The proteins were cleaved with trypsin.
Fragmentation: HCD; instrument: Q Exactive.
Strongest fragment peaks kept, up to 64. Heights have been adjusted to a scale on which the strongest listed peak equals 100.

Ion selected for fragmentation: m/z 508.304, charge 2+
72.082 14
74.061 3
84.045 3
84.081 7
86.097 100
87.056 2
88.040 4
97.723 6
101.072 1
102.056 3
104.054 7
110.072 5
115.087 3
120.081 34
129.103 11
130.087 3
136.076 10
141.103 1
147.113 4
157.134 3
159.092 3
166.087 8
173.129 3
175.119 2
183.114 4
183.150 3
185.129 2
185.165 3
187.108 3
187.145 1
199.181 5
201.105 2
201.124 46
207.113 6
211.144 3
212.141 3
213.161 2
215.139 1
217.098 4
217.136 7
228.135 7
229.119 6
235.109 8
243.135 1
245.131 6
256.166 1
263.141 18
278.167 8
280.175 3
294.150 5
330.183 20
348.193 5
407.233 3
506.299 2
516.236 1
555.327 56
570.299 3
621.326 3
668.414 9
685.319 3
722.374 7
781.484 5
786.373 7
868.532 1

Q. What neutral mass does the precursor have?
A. It comes to 1014.593 Da, via (m/z − 1.00728) × 2.

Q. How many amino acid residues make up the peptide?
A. Residue count: 9.

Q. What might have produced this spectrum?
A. FSLLPVSPR
Confidence: confident

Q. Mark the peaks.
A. 86.10 -> L/I immonium, 555.33 -> y5, 201.12 -> int(SL), 120.08 -> F immonium, 330.18 -> b3-H2O, 72.08 -> V immonium, 668.41 -> y6, 235.11 -> b2, 278.17 -> y5^2, 207.11 -> a2, 781.48 -> y7, 348.19 -> b3, 217.10 -> b2-H2O, 183.11 -> int(SL-H2O), 183.15 -> int(LP-CO), 173.13 -> int(SL-CO), 187.11 -> int(VS), 211.14 -> int(LP), 175.12 -> y1, 868.53 -> y8

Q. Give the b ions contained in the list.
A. b2 and b3.

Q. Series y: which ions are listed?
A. y1, y5, y6, y7 and y8.

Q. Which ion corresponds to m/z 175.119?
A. Peak m/z 175.119 -> y1: the last residue (R), charge 1+.